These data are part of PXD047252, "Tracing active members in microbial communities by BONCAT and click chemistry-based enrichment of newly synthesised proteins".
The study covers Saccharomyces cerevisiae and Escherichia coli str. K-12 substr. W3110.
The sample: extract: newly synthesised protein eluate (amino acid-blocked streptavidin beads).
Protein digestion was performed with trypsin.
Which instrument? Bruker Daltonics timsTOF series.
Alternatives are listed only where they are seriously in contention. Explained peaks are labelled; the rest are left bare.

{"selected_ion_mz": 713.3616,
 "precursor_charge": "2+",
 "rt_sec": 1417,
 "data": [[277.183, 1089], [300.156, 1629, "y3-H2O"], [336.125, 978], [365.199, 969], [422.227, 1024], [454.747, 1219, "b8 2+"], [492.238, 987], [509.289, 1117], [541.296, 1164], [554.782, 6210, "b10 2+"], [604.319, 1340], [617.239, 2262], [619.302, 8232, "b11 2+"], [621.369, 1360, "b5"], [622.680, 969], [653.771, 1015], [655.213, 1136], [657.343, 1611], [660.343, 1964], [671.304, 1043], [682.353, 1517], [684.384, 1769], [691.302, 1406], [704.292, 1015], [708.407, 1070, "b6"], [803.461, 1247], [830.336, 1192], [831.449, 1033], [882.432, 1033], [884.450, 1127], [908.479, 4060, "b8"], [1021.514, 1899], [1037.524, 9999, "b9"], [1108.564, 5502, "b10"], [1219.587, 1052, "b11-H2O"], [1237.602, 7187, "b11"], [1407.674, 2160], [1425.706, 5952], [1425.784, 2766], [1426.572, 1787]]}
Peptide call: KHEIISEAEAEVA, probability 99%
PTMs: none; Elemental formula: C61H100N16O23; Calculated mass: 1424.7147 Da; Precursor error: -4.3 ppm; Backbone bonds with an ion: 6 of 12; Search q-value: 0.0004; Protein match: DNA-directed RNA polymerase subunit beta' (rpoC, P0A8T8); Precursor neutral mass: 1424.709 Da; Termini: one end was not made by the enzyme; Stretches of unproven order: K1-I5, E7-A8, V12-A13